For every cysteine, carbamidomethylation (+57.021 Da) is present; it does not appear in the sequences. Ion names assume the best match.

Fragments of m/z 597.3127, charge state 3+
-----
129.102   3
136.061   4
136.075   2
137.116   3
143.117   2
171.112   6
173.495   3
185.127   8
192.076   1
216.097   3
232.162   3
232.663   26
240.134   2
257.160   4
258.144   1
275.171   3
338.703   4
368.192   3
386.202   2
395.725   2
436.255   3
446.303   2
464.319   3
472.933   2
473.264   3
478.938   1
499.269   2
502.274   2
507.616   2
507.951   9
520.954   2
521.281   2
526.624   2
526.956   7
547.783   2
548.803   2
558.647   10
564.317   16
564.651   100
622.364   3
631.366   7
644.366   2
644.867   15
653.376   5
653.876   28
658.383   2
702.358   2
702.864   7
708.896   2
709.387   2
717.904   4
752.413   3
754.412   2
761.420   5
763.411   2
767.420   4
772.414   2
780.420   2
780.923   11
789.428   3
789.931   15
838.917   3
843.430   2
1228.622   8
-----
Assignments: precursor-H3PO4(3+) at 564.651 | y11-H3PO4(2+) at 653.876 | y3(2+) at 232.663 | y14-H3PO4(2+) at 789.931 | y1 at 185.127 | b12-H3PO4 at 1228.622 | y11(2+) at 702.864 | b2 at 171.112 | y13-H3PO4(2+) at 761.420 | y5(2+) at 338.703 | y12-H3PO4(2+) at 717.904 | y3 at 464.319 | b4-H2O at 368.192 | internal-SQ at 216.097 | y14(2+) at 838.917 | y3-H2O at 446.303 | y6(2+) at 395.725 | a2 at 143.117 | b14-H3PO4(2+) at 754.412 | b4 at 386.202 | y5-H2O at 658.383 | y9-H3PO4(2+) at 548.803 | b3-H2O at 240.134 | b3 at 258.144
Top candidate: LGSQPIR[Label:13C(6)15N(4)]AS[Phospho]NPDLR[Label:13C(6)15N(4)]R[Label:13C(6)15N(4)] (near certain)
Mods: a heavy SILAC label on R7, phosphorylation on S9, a heavy SILAC label on R14 and a heavy SILAC label on R15; Monoisotopic mass: 1788.9138 Da; Error: +1.4 ppm; Intensity explained: 60%; Bond coverage: 8 of 14; Protein: TRAF2 and NCK-interacting protein kinase (TNIK, Q9UKE5); Species: Homo sapiens; Order not shown by the fragments: P5-S9, P11-D12, L13-R14

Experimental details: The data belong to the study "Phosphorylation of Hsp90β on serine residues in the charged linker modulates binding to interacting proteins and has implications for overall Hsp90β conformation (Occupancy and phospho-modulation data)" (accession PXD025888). The sample was prepared from Homo sapiens. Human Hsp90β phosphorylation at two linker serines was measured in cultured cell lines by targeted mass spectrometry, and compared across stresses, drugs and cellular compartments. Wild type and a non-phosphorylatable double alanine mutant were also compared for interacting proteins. MS used: Orbitrap Fusion.